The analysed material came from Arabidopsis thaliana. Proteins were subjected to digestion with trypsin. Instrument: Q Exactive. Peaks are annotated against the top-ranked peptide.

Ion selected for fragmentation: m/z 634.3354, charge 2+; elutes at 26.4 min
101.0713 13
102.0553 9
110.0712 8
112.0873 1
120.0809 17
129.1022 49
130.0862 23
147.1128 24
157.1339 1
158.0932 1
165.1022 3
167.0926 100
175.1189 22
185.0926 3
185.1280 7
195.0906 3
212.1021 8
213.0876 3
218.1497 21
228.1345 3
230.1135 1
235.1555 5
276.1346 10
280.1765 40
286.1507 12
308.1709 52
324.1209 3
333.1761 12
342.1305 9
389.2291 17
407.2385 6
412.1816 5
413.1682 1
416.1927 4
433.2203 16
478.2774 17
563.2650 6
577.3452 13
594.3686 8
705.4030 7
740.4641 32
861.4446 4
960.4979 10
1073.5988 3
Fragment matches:
  147.1128 y1
  218.1497 y2
  333.1761 y3
  563.2650 y5
  960.4979 y9
  308.1709 b2
  407.2385 b3
  478.2774 b4
  577.3452 b5
  705.4030 b6
  129.1022 y1-18
  130.0862 y1-17
  389.2291 b3-18
  167.0926 a1
  280.1765 a2
  212.1021 QT-18 internal
  228.1345 VQ internal
  230.1135 QT internal
  101.0713 imm Q
  102.0553 imm E
  110.0712 imm H
Possible sequences:
  H[+57.0215]LVAVQTEDAK (possible)
  [+57.0215]-HLVAVQTEDAK (unlikely)
Positional isomers that this scan does not fully resolve.
Measured neutral mass: 1266.656 Da